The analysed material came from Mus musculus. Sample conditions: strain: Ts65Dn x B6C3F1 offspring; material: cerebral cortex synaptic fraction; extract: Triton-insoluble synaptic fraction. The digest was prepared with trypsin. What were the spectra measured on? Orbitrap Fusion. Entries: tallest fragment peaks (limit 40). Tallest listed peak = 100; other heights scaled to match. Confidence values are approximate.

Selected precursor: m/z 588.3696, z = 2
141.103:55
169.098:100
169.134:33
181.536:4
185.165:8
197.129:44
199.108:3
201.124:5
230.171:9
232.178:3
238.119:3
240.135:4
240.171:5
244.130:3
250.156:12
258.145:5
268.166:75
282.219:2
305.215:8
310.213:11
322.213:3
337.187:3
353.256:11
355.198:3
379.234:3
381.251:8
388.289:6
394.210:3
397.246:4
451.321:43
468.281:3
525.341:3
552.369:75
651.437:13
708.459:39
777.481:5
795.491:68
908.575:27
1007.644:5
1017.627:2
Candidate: APVISGVTK[TMTpro]
ID confidence: 99%
Competing matches: n/a
PTMs: a TMTpro tag on K9
Elemental formula: C47[13C]7H95N11[15N]2O15
From protein: Tubulin polymerization-promoting protein (Tppp, Q7TQD2)
Position in protein: 147-155
Organism: Mus musculus
Neutral mass: 1174.725 Da
Order not fixed by the main ion series: A1-P2
Matched peaks:
ion	m/z
y1	451.321
y2	552.369
y3	651.437
y4	708.459
y5	795.491
y6	908.575
y7	1007.644
b2	169.098
b3	268.166
b4	381.251
b5	468.281
y5-H2O	777.481
b3-H2O	250.156
a2	141.103
a3	240.171
a4	353.256
PV-CO internal	169.134
PV internal	197.129
IS internal	201.124
ISG-H2O internal	240.135
SGV internal	244.130
ISG internal	258.145
PVI internal	310.213
PVIS internal	397.246
cleaved tag	305.215